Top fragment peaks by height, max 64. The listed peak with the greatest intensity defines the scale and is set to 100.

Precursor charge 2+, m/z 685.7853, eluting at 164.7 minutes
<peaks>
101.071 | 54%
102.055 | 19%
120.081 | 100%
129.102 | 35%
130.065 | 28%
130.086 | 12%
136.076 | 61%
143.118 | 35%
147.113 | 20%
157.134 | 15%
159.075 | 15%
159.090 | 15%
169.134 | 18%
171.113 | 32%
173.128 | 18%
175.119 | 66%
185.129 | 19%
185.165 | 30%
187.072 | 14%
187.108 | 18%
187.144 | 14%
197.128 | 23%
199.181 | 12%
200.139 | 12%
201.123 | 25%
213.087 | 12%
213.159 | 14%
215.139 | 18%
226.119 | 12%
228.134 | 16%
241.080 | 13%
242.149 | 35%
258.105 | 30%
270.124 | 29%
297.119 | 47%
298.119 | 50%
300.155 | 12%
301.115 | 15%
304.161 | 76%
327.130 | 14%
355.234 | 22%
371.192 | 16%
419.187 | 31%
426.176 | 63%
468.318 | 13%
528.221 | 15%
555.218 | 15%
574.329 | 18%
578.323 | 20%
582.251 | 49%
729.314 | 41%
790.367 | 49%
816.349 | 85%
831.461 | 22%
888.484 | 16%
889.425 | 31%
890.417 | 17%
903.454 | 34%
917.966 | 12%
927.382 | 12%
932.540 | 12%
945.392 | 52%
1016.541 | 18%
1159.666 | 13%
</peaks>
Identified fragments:
| m/z | ion |
|---|---|
| 120.081 | imm. F |
| 816.349 | y6 |
| 304.161 | y2 |
| 175.119 | y1 |
| 426.176 | b3 |
| 136.076 | imm. Y |
| 101.071 | imm. Q |
| 945.392 | y7 |
| 298.119 | b2 |
| 582.251 | y4 |
| 729.314 | y5 |
| 419.187 | y3 |
| 270.124 | a2 |
| 102.055 | imm. E |
| 555.218 | b4 |
| 528.221 | y8-H2O²⁺ |
| 159.090 | imm. W |
| 927.382 | y7-H2O |
Candidate sequences:
1. (pyro)-QWQESFYDER | 99%
Modified residues: cyclisation to pyroglutamate on the N-terminus
Chemical formula: C62H79N15O21
Theoretical neutral mass: 1369.5575 Da
Share of listed intensity explained: 47%
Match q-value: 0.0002
Residues whose order the peaks leave open: Q1-W2

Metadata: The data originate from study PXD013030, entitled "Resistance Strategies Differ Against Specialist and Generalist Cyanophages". The digesting enzyme was trypsin. Acquired on Q Exactive with HCD.